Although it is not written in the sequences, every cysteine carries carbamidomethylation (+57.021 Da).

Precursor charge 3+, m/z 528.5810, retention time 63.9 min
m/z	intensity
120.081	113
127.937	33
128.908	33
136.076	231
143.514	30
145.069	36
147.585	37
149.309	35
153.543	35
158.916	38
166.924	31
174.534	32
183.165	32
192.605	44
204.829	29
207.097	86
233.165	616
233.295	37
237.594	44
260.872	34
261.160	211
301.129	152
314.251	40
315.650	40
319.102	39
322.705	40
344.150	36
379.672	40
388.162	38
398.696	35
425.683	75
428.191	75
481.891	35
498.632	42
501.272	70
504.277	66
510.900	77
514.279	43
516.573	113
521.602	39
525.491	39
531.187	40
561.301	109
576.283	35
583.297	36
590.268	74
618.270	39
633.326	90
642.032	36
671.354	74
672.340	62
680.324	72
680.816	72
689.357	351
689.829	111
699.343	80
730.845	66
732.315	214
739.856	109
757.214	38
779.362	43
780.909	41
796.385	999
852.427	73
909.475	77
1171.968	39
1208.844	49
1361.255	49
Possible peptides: {"YHLGM[+15.9949]NYQRPTTS": 0.99}
PTMs: oxidation on M5 | Formula: C68H102N20O22S | Explained intensity: 30% | Backbone bonds with an ion: 8 of 12 | Source protein: 2-oxoglutarate dehydrogenase, mitochondrial (KGD1, P20967) | Protein positions: 344-356 | Species: Saccharomyces cerevisiae | Neutral mass: 1582.721 Da | Termini: one end was not made by the enzyme
Labelled peaks: {"689.36": "y6", "136.08": "imm. Y", "732.32": "b6", "301.13": "b2", "739.86": "b12++", "561.30": "y5", "207.10": "y2", "590.27": "b9++", "671.35": "y6-H2O", "852.43": "y7", "680.82": "b11-NH3++", "680.32": "b11-H2O++", "730.85": "b12-H2O++", "672.34": "y6-NH3", "618.27": "b5"}

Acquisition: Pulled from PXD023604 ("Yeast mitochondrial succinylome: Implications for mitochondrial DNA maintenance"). This sample is of Saccharomyces cerevisiae origin. The study maps lysine succinylation of proteins in purified mitochondria of Saccharomyces cerevisiae. Mitoplasts from wild type and an LSC1 deletion strain (succinyl-CoA ligase subunit) were analysed in biological triplicates, with anti-succinyllysine enrichment and a protein background aliquot. Sample conditions: material: mitochondria (mitoplasts); genotype: wild type; extract: anti-succinyllysine enrichment. The proteins had been digested by trypsin. Data were collected with HCD fragmentation on LTQ Orbitrap Elite.